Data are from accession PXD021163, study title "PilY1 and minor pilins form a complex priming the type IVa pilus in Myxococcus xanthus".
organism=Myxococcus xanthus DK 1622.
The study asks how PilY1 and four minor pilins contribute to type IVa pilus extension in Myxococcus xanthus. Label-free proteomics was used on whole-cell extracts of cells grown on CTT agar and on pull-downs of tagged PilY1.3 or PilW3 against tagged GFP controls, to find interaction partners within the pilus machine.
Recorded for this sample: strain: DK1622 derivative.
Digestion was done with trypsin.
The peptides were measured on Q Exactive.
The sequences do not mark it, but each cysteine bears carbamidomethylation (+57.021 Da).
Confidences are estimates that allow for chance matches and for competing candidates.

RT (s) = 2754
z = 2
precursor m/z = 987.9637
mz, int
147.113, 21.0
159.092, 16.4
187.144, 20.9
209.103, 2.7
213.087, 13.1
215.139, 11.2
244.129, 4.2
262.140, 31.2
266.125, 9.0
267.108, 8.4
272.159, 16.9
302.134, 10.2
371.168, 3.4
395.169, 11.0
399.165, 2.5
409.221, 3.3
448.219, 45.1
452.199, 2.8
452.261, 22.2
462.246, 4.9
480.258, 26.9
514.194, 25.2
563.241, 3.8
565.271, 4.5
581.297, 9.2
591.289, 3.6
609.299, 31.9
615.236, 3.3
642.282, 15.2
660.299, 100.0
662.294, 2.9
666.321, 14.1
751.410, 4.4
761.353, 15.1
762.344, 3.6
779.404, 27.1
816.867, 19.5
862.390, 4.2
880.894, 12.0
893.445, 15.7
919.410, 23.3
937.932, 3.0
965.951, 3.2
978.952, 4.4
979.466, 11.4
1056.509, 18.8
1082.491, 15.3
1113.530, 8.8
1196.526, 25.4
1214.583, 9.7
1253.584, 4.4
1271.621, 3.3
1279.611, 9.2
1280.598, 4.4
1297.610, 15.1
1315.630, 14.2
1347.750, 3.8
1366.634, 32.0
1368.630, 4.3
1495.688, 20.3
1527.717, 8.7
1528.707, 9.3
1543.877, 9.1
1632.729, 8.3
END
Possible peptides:
#1 TLGAHEGINYGTTPDWDK (99%)
Calculated monoisotopic mass: 1973.9119 Da
Mass error: +0.5 ppm
Intensity explained: 88%
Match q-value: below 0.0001
Residues the ladder does not order: T1-L2
Ion assignments:
* 147.11 = y1
* 159.09 = imm(W)
* 187.14 = a2
* 209.10 = int AH
* 213.09 = int PD
* 215.14 = b2
* 244.13 = y2-H2O
* 262.14 = y2
* 266.13 = int GAH
* 267.11 = int HE
* 272.16 = b3
* 395.17 = int GAHE
* 399.17 = int PDW
* 448.22 = y3
* 452.26 = a5
* 462.25 = b5-H2O
* 480.26 = b5
* 514.19 = int PDWD
* 563.24 = y4
* 591.29 = b6-H2O
* 609.30 = b6
* 642.28 = y5-H2O
* 660.30 = y5
* 666.32 = b7
* 751.41 = a8
* 761.35 = y6
* 779.40 = b8
* 816.87 = y14++
* 862.39 = y7
* 880.89 = y16++
* 893.45 = b9
* 919.41 = y8
* 978.95 = precursor-H2O++
* 1056.51 = b10
* 1082.49 = y9
* 1113.53 = b11
* 1196.53 = y10
* 1214.58 = b12
* 1297.61 = b13-H2O
* 1315.63 = b13
* 1366.63 = y12
* 1495.69 = y13
* 1527.72 = b15
* 1632.73 = y14